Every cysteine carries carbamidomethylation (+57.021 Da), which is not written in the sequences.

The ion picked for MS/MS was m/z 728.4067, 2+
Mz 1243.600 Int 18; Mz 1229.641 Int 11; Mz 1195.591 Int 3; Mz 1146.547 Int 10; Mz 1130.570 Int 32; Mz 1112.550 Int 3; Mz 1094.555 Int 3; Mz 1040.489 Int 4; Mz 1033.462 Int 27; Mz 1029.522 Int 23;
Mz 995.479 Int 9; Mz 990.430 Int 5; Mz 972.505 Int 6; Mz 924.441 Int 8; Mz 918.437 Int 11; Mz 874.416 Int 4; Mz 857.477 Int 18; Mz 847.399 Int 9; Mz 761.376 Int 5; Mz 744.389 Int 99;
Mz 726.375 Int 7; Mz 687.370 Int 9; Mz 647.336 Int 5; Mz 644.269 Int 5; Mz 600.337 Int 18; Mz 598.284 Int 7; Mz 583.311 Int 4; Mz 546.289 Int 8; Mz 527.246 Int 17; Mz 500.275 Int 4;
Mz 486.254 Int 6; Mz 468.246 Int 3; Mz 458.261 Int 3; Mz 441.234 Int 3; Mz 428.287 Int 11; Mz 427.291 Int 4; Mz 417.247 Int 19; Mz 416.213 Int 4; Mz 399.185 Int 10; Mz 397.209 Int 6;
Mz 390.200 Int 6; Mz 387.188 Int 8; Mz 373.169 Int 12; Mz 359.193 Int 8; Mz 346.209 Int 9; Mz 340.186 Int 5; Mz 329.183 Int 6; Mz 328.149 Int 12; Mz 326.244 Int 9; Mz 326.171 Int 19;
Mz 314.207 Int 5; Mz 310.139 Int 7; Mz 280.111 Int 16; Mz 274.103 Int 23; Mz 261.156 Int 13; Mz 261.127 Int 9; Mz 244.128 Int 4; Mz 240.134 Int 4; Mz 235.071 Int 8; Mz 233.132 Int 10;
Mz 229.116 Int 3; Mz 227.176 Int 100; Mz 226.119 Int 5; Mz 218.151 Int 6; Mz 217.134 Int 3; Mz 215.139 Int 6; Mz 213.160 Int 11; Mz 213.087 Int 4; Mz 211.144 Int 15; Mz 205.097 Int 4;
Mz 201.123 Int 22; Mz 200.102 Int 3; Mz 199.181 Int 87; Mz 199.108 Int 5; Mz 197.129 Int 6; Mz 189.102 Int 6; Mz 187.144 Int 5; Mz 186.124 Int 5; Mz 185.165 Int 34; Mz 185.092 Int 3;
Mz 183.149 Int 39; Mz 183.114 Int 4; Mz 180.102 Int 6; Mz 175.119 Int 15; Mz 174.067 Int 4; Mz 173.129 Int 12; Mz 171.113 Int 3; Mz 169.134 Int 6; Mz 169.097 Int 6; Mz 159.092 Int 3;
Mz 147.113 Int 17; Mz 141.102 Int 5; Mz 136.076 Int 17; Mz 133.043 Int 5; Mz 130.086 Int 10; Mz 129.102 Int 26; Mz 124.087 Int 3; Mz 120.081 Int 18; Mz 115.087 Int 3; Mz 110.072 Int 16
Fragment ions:
- b2, 227.176
- y7, 744.389
- a2, 199.181
- internal IP-CO, 183.149
- internal LV-CO, 185.165
- y11, 1130.570
- y1-H2O, 129.102
- y10, 1029.522
- internal TGD, 274.103
- y2-NH3, 201.123
- internal DIP, 326.171
- y4, 417.247
- y8, 857.477
- internal PTEAQ, 527.246
- y1, 147.113
- internal IP, 211.144
- internal PTE, 328.149
- y12, 1229.641
- internal LV, 213.160
- internal PTEA, 399.185
- y1-NH3, 130.086
- b3, 326.244
- y3, 346.209
- y5, 546.289
- internal TGDI, 387.188
- internal PTEAQA, 598.284
- y7-H2O, 726.375
- internal PTE-H2O, 310.139
- y9, 972.505
- y2, 218.151
- y3-NH3, 329.183
- internal LVT, 314.207
- internal PT, 199.108
- y6, 647.336
- b4, 427.291
- internal IPTE, 441.234
- y11-H2O, 1112.550
- internal DI, 229.116
- internal PT-CO, 171.113
- internal AQ, 200.102
Ranking:
1. LLVTGDIPTEAQAK | very strong, 99%
Modifications: none; Elemental formula: C64H110N16O22; Calculated mass: 1454.7981 Da; Precursor mass error: +0.5 ppm; Explained intensity: 62%; Bonds covered: 12 of 13; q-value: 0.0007; Protein: Citrate synthase (LOC118262833, A0A2H1VNY9); Protein positions: 124-137; Observed mass: 1454.799 Da; Residues whose order the peaks leave open: none

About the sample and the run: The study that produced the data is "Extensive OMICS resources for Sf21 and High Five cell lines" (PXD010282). Species in the dataset: Spodoptera frugiperda and Trichoplusia ni. Sample details: strain: Sf21; material: cells; extract: tryptic peptides, high pH reversed-phase prefractionated; method: MaxQuant Andromeda peak list, HCD FTMS. Digestion: trypsin. The peak lists were processed by MaxQuant, which moves fragments of known charge to their 1+ m/z.